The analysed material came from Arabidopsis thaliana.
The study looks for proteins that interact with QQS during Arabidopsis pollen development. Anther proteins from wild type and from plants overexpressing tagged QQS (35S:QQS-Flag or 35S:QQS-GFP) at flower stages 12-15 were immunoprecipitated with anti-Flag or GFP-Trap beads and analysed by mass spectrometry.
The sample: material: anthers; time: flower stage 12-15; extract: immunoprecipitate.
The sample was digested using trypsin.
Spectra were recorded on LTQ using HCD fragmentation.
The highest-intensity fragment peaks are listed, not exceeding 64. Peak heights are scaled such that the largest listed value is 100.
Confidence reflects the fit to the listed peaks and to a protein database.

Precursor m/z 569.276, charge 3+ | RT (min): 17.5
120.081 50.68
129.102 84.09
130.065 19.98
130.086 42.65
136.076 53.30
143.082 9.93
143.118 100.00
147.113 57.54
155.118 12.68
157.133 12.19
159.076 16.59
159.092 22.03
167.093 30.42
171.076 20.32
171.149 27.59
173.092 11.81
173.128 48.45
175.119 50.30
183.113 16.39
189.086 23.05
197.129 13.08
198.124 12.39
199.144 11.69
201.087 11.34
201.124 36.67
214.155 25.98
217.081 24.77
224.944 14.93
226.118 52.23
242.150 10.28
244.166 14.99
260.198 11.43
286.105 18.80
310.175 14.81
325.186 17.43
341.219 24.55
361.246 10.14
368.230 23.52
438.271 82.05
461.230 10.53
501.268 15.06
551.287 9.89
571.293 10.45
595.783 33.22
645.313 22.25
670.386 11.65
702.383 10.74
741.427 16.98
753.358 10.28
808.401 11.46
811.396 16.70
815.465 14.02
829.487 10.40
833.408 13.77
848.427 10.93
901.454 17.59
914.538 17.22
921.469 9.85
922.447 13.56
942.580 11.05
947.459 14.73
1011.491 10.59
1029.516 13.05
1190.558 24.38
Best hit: LSSEVGWNH(+57.02)YDTIK
Probability correct: 50%
Lower-ranked matches: LSSEVGWNHYD(+57.02)TIK [25%]
The doubt is over which residue is modified.
Observed mass: 1704.806 Da
Annotation, assuming the first: y1-H2O = 129.102, y1 = 147.113, immonium Y = 136.076, a2 = 173.128, y1-NH3 = 130.086, b2 = 201.124, y9++ = 595.783, y9 = 1190.558, y10++ = 645.313, immonium W = 159.092, b2-H2O = 183.113, y7 = 947.459, y6 = 833.408, y2 = 260.198, y12++ = 753.358, y3 = 361.246